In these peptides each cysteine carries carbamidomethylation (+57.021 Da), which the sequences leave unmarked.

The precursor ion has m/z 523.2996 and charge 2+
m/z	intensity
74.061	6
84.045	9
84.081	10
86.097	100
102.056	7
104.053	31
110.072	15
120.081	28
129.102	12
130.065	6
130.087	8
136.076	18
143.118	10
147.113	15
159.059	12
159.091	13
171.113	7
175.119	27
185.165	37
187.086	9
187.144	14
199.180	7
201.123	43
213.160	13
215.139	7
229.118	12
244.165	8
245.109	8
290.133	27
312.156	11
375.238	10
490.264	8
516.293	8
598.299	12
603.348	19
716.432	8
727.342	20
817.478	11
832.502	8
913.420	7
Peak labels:
* 175.12 = y1
* 375.24 = y3
* 490.26 = y4
* 603.35 = y5
* 716.43 = y6
* 817.48 = y7
* 229.12 = b2
* 312.16 = b3-H2O
* 201.12 = a2
* 74.06 = Imm-T
* 86.10 = Imm-L/I
Interpretation: DLTIIDLSR
Confidence in the match: secure, 99%
Elemental formula: C45H80N12O16
Explained intensity: 40%
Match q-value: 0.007
From protein: Protein flightless-1 homolog (fli-1, P34268)
Residues: 104-112
Protein's organism: Caenorhabditis elegans
Precursor neutral mass: 1044.585 Da
Stretches of unproven order: D1-L2, L7-S8

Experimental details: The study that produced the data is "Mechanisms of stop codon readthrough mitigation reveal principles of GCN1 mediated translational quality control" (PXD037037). The study covers Caenorhabditis elegans and Homo sapiens. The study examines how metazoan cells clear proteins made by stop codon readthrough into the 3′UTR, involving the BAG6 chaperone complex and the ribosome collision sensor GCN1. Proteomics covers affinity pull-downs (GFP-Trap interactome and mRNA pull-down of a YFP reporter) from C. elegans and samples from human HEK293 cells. The enzyme used for digestion was trypsin. These are HCD spectra acquired on Q Exactive HF.